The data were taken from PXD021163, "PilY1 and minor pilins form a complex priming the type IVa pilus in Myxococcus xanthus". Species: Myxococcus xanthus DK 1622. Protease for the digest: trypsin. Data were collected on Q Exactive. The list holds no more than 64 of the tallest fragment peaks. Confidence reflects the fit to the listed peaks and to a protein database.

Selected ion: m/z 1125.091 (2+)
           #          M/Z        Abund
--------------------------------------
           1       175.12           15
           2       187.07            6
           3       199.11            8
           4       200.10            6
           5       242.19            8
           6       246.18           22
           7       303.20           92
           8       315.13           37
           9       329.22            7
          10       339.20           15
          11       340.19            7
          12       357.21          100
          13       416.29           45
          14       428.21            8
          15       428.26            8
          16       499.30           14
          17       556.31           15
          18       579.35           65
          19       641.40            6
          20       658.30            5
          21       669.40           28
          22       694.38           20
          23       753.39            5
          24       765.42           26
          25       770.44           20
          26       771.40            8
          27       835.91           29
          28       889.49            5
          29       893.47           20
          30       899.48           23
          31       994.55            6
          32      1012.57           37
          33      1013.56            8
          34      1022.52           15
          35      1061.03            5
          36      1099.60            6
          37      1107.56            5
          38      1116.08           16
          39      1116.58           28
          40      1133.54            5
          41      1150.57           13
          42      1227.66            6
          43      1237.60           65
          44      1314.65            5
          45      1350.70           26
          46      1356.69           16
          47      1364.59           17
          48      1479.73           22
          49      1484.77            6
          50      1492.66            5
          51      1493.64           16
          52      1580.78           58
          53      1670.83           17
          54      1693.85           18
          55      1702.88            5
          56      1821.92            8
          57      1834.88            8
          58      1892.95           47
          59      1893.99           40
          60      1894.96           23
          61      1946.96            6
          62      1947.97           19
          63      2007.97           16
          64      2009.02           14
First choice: KLN(deam)AQLTELSQEQADYIGVK 99%
Modified residues: deamidation on N3; Elemental formula: C98H161N25O35; Calculated monoisotopic mass: 2248.1587 Da; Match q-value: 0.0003; Source protein: Adenosylhomocysteinase (ahcY, Q1CY84); Protein's organism: Myxococcus xanthus; Measured neutral mass: 2248.167 Da; Order not fixed by the main ion series: V19-K20
Peak assignments: 187.07 int. N(deam)A; 200.10 int. AQ; 242.19 b2; 246.18 y2; 303.20 y3; 315.13 int. N(deam)AQ; 329.22 a3; 339.20 b3-H2O; 340.19 b3-NH3; 357.21 b3; 416.29 y4; 428.26 b4; 556.31 b5; 579.35 y5; 641.40 a6; 669.40 b6; 694.38 y6; 765.42 y7; 770.44 b7; 835.91 b15++; 893.47 y8; 899.48 b8; 994.55 b9-H2O; 1012.57 b9; 1022.52 y9; 1061.03 y19++; 1099.60 b10; 1116.08 precursor-H2O++; 1116.58 precursor-NH3++; 1133.54 y10-NH3; 1150.57 y10; 1227.66 b11; 1237.60 y11; 1350.70 y12; 1356.69 b12; 1479.73 y13; 1484.77 b13; 1580.78 y14; 1670.83 b15; 1693.85 y15; 1821.92 y16; 1892.95 y17; 1946.96 b17; 2007.97 y18